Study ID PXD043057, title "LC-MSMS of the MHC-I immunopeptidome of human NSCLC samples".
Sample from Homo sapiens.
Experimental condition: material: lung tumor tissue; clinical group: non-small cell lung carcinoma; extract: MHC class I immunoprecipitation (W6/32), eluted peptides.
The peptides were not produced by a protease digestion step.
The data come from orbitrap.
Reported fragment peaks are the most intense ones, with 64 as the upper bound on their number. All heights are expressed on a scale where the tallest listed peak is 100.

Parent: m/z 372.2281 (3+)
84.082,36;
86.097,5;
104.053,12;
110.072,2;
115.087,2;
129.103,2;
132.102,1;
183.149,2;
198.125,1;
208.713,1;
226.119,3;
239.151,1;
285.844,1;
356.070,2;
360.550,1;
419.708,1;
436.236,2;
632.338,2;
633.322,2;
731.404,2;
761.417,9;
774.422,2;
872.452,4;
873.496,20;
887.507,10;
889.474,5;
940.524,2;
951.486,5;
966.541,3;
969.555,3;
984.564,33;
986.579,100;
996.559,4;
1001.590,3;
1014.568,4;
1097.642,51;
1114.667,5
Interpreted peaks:
84.082 → K-NH3 immonium
86.097 → L/I immonium
132.102 → y1
632.338 → y5
731.404 → y6
887.507 → y7
966.541 → b8-NH3
969.555 → y8-NH3
986.579 → y8
1114.667 → parent
Best hit: KVRVSQREL (confident, 99%)
Chemical formula: C47H87N17O14
Share of listed intensity explained: 48%
Cleavages seen: 5 of 8
Taxon: Homo sapiens
Measured neutral mass: 1113.662 Da